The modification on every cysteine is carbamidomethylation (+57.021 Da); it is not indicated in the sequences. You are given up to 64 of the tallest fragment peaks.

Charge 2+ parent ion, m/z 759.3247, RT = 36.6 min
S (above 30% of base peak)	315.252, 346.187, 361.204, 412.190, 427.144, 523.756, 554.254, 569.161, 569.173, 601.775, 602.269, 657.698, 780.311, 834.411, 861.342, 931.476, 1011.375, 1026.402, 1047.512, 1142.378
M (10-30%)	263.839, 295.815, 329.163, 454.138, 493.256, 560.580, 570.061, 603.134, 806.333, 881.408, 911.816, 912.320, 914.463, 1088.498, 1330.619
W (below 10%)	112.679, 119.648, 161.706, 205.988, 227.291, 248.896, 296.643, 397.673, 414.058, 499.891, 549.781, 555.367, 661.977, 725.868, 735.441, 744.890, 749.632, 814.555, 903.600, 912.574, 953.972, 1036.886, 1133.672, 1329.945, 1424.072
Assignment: EY[+79.9663]VDPNNIFGNR
Confidence: high, 99%
Modifications: phosphorylation on Y2; Formula: C63H93N18O24P; Monoisotopic mass: 1516.6348 Da; Precursor error: +0.0 ppm; Matched intensity: 29%; Backbone bonds with an ion: 6 of 11; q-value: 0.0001; Protein: Alkyldihydroxyacetonephosphate synthase, peroxisomal (AGPS, O00116); Protein positions: 644-655; Neutral mass: 1516.635 Da; Residues whose order the peaks leave open: E1-V3, G10-R12
Peaks accounted for:
329.163 y3-NH3
346.187 y3
454.138 b3-H2O
493.256 y4
523.756 y9++
569.161 b4-H2O
834.411 y7
912.320 b7
914.463 y8-NH3
931.476 y8

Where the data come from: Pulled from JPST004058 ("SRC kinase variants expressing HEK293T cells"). Sample origin: Homo sapiens. Recorded for this sample: strain: HEK293T; material: cell lysate; extract: TiO2 phosphopeptide enrichment. Cleaved with trypsin.